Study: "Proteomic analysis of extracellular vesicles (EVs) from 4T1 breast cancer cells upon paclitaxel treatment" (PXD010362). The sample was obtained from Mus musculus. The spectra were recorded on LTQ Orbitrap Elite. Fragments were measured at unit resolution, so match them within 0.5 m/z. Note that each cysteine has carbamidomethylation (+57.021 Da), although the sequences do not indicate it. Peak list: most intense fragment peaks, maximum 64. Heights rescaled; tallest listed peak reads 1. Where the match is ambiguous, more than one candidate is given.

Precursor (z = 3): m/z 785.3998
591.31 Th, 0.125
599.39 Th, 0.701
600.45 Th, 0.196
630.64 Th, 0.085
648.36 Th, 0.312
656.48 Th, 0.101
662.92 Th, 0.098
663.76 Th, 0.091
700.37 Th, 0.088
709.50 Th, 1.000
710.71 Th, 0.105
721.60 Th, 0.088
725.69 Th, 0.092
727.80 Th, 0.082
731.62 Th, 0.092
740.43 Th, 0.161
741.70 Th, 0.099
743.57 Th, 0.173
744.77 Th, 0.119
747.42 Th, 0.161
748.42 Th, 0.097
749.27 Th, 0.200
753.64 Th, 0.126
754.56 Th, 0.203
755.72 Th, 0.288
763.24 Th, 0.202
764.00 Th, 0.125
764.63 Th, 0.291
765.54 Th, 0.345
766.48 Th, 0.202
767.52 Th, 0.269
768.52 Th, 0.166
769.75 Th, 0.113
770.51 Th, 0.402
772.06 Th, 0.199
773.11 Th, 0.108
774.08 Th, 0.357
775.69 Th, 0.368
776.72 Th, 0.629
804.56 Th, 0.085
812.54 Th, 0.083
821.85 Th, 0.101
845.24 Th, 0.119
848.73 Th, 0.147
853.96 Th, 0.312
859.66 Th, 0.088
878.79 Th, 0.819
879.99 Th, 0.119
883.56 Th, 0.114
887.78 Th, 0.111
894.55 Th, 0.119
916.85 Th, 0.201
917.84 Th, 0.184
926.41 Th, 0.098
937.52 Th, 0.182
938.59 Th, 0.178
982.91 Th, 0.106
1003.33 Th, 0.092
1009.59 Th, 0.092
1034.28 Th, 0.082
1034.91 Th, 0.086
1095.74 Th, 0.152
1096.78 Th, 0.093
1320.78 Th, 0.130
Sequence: unidentified